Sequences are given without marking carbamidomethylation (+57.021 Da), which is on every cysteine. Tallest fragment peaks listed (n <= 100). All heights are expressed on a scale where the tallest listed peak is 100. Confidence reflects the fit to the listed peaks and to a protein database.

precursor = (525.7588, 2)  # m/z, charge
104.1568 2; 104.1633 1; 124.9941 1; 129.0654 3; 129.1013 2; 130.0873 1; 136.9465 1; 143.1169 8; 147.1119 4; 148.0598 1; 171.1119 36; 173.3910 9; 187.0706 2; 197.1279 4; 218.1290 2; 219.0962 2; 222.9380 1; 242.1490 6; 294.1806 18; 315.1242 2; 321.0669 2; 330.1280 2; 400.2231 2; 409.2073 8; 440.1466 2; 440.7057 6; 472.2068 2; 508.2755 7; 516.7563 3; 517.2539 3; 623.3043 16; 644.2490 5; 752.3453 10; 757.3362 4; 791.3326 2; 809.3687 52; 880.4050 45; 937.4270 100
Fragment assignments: 147.1119: y1, 294.1806: y2, 409.2073: y3, 508.2755: y4, 623.3043: y5, 752.3453: y6, 809.3687: y7, 880.4050: y8, 440.7057: y8++, 937.4270: y9, 171.1119: b2, 242.1490: b3, 757.3362: b8, 129.1013: y1-H2O, 130.0873: y1-NH3, 143.1169: a2, 516.7563: p-H2O++, 129.0654: int GA, 187.0706: int GE, 330.1280: int DVD, 517.2539: p-H2O++ M+1
Assignment: LGAGEDVDFK (99%)
Modified residues: none
Formula: C46H71N11O17
Theoretical neutral mass: 1049.5029 Da
Share of listed intensity explained: 89%
Cleavages seen: 9 of 9
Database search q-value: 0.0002
Organism: Ferrimicrobium acidiphilum
Observed mass: 1049.503 Da
Residues whose order the peaks leave open: none

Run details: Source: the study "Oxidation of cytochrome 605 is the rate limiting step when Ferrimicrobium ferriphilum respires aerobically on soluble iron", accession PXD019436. Material from Ferrimicrobium acidiphilum DSM 19497 was analysed. Sample details: run type: fraction series; strain: DSM 19497; material: cells; fraction: basic reverse phase fraction 03. Proteins were cut into peptides with trypsin. Peptides were fragmented with HCD and the spectra were recorded on Orbitrap Fusion.